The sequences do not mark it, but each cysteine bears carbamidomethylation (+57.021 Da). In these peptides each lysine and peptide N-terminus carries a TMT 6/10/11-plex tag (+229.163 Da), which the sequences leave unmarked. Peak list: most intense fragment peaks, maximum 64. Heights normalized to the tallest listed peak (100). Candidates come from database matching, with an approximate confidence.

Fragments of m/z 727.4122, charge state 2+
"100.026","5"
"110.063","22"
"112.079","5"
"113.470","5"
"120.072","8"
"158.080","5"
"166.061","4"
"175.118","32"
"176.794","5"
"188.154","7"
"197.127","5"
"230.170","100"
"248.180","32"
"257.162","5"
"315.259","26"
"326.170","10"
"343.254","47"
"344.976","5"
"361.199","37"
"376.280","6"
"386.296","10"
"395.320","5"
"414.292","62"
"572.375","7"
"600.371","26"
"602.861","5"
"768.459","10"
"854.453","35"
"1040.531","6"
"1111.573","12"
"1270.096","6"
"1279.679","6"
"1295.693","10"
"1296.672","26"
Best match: LAWPAPVEWR, probability 99%
Chemical formula: C68[13C]4H105N16[15N]O15
Precursor mass error: +1.2 ppm
Matched intensity: 71%
Backbone bonds with an ion: 6 of 9
Source protein: Semaphorin-3B (SEMA3B, Q13214)
Taxon: Homo sapiens
Neutral mass: 1452.810 Da
Stretches of unproven order: P4-A5, P6-E8
What each peak is: 175.118 is y1; 361.199 is y2; 854.453 is y7; 1040.531 is y8; 1111.573 is y9; 343.254 is b1; 414.292 is b2; 600.371 is b3; 768.459 is b5; 315.259 is a1; 386.296 is a2; 572.375 is a3; 197.127 is PV internal; 326.170 is PVE internal; 230.170 is whole tag

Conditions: organism=Homo sapiens. Sample conditions: material: secretome (cell culture supernatant). Peptides were generated by digestion with trypsin. Mass spectrometer: Q Exactive.